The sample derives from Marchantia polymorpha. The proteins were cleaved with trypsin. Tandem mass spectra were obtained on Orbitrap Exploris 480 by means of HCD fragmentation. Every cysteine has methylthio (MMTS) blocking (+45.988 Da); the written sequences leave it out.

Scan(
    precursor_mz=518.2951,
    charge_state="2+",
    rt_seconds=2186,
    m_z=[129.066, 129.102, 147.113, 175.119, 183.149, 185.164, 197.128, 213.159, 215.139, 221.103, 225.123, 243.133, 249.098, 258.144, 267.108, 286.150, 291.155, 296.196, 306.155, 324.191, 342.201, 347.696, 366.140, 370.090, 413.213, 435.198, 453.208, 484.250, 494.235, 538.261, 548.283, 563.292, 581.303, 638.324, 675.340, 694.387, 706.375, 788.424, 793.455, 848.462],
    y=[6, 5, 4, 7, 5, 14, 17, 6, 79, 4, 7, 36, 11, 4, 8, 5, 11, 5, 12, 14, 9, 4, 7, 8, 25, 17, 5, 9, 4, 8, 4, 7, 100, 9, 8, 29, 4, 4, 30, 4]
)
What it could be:
#1 EIVLPAHEK, 99%
Formula: C47H78N12O14
Monoisotopic mass: 1034.5760 Da
Bonds covered: 6 of 8
From protein: Uncharacterized protein (AXG93_2381s1380, A0A176VQ56)
Protein positions: 2682-2690
Taxon: Marchantia polymorpha
Residues the ladder does not order: E1-I2, H7-E8
Explained peaks: y1 at 147.113; y3 at 413.213; y4 at 484.250; y5 at 581.303; y5²⁺ at 291.155; y6 at 694.387; y6²⁺ at 347.696; y7 at 793.455; b2 at 243.133; b3 at 342.201; y1-H2O at 129.102; y2-H2O at 258.144; y5-H2O at 563.292; b2-H2O at 225.123; b3-H2O at 324.191; a2 at 215.139; int(IV-CO) at 185.164; int(IV) at 213.159; int(HE-H2O) at 249.098; int(HE) at 267.108; int(PAH) at 306.155; int(PAHE) at 435.198